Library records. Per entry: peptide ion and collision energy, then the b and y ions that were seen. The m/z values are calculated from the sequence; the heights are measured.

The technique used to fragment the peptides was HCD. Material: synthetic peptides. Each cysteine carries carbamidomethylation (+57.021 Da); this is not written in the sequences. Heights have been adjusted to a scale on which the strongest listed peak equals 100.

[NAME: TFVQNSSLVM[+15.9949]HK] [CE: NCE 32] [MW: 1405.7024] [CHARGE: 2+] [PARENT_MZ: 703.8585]
1158.5936: I = 16 (y10) / 1123.5452: I = 2 (b10) / 1059.5251: I = 23 (y9)
931.4666: I = 42 (y8) / 817.4236: I = 23 (y7) / 730.3916: I = 14 (y6)
677.3253: I = 3 (b6) / 653.3347: I = 3 (y11++) / 643.3596: I = 8 (y5)
590.2933: I = 1 (b5) / 579.8004: I = 12 (y10++) / 530.2755: I = 19 (y4)
476.2504: I = 4 (b4) / 431.2071: I = 23 (y3) / 348.1918: I = 14 (b3)
284.1717: I = 18 (y2) / 249.1234: I = 100 (b2) / 147.1128: I = 5 (y1)

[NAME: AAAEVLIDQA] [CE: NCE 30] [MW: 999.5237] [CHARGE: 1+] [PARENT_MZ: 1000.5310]
668.3978: I = 12 (b7) / 559.3086: I = 7 (y5) / 555.3137: I = 100 (b6)
442.2296: I = 93 (b5) / 343.1612: I = 53 (b4) / 333.1405: I = 13 (y3)
218.1135: I = 11 (y2) / 214.1186: I = 17 (b3) / 143.0815: I = 6 (b2)

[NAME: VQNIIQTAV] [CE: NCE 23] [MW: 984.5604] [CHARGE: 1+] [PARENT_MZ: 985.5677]
886.4993: I = 2 (y8) / 868.4887: I = 100 (b8) / 797.4516: I = 69 (b7)
758.4407: I = 6 (y7) / 696.4039: I = 58 (b6) / 644.3978: I = 4 (y6)
568.3453: I = 74 (b5) / 531.3137: I = 22 (y5) / 455.2613: I = 77 (b4)
418.2296: I = 27 (y4) / 342.1772: I = 22 (b3) / 290.1711: I = 3 (y3)
228.1343: I = 12 (b2)